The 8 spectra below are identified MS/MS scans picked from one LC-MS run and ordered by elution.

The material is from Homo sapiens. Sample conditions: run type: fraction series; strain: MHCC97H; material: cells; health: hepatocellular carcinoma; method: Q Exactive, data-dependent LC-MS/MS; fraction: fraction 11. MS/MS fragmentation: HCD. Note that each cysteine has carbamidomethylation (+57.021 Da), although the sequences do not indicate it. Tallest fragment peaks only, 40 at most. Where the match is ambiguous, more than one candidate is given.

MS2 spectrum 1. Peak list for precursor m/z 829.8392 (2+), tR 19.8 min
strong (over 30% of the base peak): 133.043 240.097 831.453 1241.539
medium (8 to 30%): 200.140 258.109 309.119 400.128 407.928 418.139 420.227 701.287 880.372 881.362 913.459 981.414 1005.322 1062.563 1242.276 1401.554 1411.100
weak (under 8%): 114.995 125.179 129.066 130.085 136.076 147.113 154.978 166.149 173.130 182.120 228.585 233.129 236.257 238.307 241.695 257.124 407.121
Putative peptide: EQCPYTSEDECIK (prob. 99%)
Formula: C67H103N17O28S2; Mass error: +2.3 ppm; Order not fixed by the main ion series: E1-Q2, P4-Y5, S7-E10, C11-I12
Annotation: [(1241.539, "y10"), (133.043, "C(cam) immonium"), (240.097, "b2-H2O"), (880.372, "y7"), (400.128, "b3-H2O"), (981.414, "y8"), (258.109, "b2"), (701.287, "y11²⁺"), (420.227, "y3"), (418.139, "b3"), (1401.554, "y11"), (136.076, "Y immonium"), (147.113, "y1"), (130.085, "y1-NH3")]

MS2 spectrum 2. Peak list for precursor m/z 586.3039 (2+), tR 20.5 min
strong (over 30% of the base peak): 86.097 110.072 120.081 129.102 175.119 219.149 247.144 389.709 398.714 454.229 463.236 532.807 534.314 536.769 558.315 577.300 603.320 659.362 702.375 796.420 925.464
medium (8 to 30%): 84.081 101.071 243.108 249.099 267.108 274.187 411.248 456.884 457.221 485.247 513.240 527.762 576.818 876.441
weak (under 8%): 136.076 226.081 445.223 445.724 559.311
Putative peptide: VFEHTFHVR (prob. 99%)
Formula: C55H78N16O13; Mass error: -0.2 ppm; Order not fixed by the main ion series: none
Annotation: [(659.362, "y5"), (219.149, "a2"), (110.072, "H immonium"), (398.714, "y6²⁺"), (925.464, "y7"), (796.420, "y6"), (120.081, "F immonium"), (175.119, "y1"), (247.144, "b2"), (536.769, "y8²⁺"), (454.229, "y7-H2O²⁺"), (558.315, "y4"), (463.236, "y7²⁺"), (389.709, "y6-H2O²⁺"), (577.300, "p-H2O²⁺"), (527.762, "y8-H2O²⁺"), (411.248, "y3"), (274.187, "y2"), (267.108, "internal EH"), (485.247, "internal TFHV"), (249.099, "internal EH-H2O")]

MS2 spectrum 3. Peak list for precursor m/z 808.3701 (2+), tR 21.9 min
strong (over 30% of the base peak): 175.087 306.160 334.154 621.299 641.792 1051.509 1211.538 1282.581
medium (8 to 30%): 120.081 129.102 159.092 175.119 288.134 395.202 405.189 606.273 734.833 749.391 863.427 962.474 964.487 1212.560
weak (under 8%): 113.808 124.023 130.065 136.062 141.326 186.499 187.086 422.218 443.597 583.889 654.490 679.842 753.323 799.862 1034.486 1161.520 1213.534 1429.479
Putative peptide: FWACSTNKPEGYR (prob. 99%)
Formula: C72H102N20O21S; Mass error: +0.5 ppm; Order not fixed by the main ion series: P9-E10, G11-Y12
Annotation: [(1282.581, "y11"), (621.299, "y5"), (334.154, "b2"), (641.792, "y11²⁺"), (306.160, "a2"), (1051.509, "y9"), (1211.538, "y10"), (606.273, "y10²⁺"), (395.202, "y3"), (964.487, "y8"), (734.833, "y12²⁺"), (863.427, "y7"), (405.189, "b3"), (120.081, "F immonium"), (175.119, "y1"), (749.391, "y6"), (159.092, "W immonium"), (799.862, "p-NH3²⁺"), (1034.486, "y9-NH3")]

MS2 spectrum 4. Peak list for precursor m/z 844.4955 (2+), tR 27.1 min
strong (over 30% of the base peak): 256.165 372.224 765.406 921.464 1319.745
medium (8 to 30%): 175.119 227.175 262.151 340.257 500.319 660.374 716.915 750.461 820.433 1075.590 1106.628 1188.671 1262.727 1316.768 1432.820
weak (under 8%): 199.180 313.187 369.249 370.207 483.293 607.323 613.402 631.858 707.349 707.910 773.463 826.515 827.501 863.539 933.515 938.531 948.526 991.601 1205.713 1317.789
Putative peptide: AAILGGVDQIHIKPGAK (prob. 99%)
Formula: C76H130N22O21; Mass error: -1.0 ppm; Order not fixed by the main ion series: P14-K17
Annotation: [(372.224, "y4"), (1319.745, "y13"), (256.165, "b3"), (500.319, "y5"), (716.915, "y14²⁺"), (750.461, "y7"), (660.374, "y13²⁺"), (1106.628, "y10"), (1316.768, "b13"), (1188.671, "b12"), (1432.820, "y14"), (227.175, "internal IL"), (1075.590, "b11"), (1262.727, "y12"), (613.402, "y6"), (863.539, "y8"), (773.463, "y15²⁺"), (991.601, "y9"), (631.858, "y12²⁺"), (199.180, "internal IL-CO"), (369.249, "b4"), (707.910, "y14-H2O²⁺"), (483.293, "b6"), (938.531, "b10")]

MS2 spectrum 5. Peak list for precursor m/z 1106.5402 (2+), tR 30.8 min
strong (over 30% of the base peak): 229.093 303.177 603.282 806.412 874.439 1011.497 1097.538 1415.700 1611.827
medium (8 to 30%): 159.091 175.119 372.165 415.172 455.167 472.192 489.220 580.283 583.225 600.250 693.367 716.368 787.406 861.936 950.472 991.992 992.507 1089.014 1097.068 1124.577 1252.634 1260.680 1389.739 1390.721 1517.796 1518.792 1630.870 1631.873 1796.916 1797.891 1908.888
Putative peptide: NNWGQPVYQLHSAIGQDQR picked at isotope +1 (prob. 90%)
Formula: C96H143N31O30; Order not fixed by the main ion series: P6-V7, G15-D17
Annotation: [(1611.827, "y14"), (303.177, "y2"), (1011.497, "y9"), (603.282, "y5"), (1415.700, "y12"), (874.439, "y8"), (229.093, "b2"), (806.412, "y14²⁺"), (1124.577, "y10"), (415.172, "b3"), (1252.634, "y11"), (787.406, "y7"), (1796.916, "y16"), (472.192, "b4"), (372.165, "internal WGQ"), (600.250, "b5"), (716.368, "y6"), (861.936, "y15-NH3²⁺"), (175.119, "y1"), (455.167, "b4-NH3"), (159.091, "W immonium"), (991.992, "y17²⁺"), (583.225, "b5-NH3"), (1908.888, "b17")]

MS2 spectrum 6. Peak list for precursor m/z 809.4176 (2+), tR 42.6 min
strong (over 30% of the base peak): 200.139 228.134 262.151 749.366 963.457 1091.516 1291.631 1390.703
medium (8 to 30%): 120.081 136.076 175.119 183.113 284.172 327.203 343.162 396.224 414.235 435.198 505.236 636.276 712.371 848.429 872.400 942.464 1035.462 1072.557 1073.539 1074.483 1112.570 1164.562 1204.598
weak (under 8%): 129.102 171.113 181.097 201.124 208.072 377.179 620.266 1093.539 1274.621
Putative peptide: NIVSLQDVLMQDSR (prob. 99%)
Formula: C67H116N20O24S; Mass error: +0.9 ppm; Order not fixed by the main ion series: N1-I2
Annotation: [(200.139, "a2"), (228.134, "b2"), (1291.631, "y11"), (1091.516, "y9"), (963.457, "y8"), (1390.703, "y12"), (749.366, "y6"), (262.151, "y2"), (327.203, "b3"), (636.276, "y5"), (848.429, "y7"), (1204.598, "y10"), (505.236, "y4"), (396.224, "b4-H2O"), (175.119, "y1"), (183.113, "internal SL-H2O"), (1074.483, "y9-NH3"), (343.162, "internal QDV"), (414.235, "b4"), (377.179, "y3"), (201.124, "internal SL")]

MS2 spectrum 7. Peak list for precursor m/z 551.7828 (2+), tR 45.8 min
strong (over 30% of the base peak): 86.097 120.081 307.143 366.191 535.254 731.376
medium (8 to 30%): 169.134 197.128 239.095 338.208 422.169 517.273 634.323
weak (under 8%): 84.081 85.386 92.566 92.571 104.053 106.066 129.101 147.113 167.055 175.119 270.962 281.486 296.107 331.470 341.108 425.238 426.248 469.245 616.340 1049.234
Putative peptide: [Gln->pyro-Glu]-QIFPVLDCK (prob. 99%)
Formula: C51H79N11O14S; Mass error: -1.6 ppm; Order not fixed by the main ion series: Q1-F3
Annotation: [(120.081, "F immonium"), (366.191, "y6²⁺"), (731.376, "y6"), (86.097, "L/I immonium"), (535.254, "y4"), (307.143, "y2"), (197.128, "a2"), (634.323, "y5"), (422.169, "y3"), (425.238, "internal PVLD"), (147.113, "y1"), (84.081, "K-NH3 immonium"), (469.245, "b4"), (129.101, "y1-H2O")]

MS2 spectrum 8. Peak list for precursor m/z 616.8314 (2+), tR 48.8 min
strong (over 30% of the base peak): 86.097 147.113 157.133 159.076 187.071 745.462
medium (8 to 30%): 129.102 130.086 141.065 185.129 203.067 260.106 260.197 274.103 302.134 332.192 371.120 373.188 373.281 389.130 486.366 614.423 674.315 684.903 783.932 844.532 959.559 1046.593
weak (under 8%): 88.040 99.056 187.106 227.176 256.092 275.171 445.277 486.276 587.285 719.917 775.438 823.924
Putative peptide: DASDVMQLLLK (prob. 99%)
Formula: C53H93N13O18S; Mass error: +0.0 ppm; Order not fixed by the main ion series: D1-A2
Annotation: [(159.076, "a2"), (187.071, "b2"), (745.462, "y6"), (86.097, "L/I immonium"), (147.113, "y1"), (1046.593, "y9"), (844.532, "y7"), (389.130, "b4"), (260.197, "y2"), (959.559, "y8"), (614.423, "y5"), (486.366, "y4"), (373.281, "y3"), (274.103, "b3"), (130.086, "y1-NH3"), (129.102, "y1-H2O"), (373.188, "internal MQL"), (260.106, "internal MQ"), (371.120, "b4-H2O"), (302.134, "internal SDV"), (203.067, "internal SD"), (88.040, "a1"), (256.092, "b3-H2O"), (486.276, "internal MQLL"), (227.176, "internal LL")]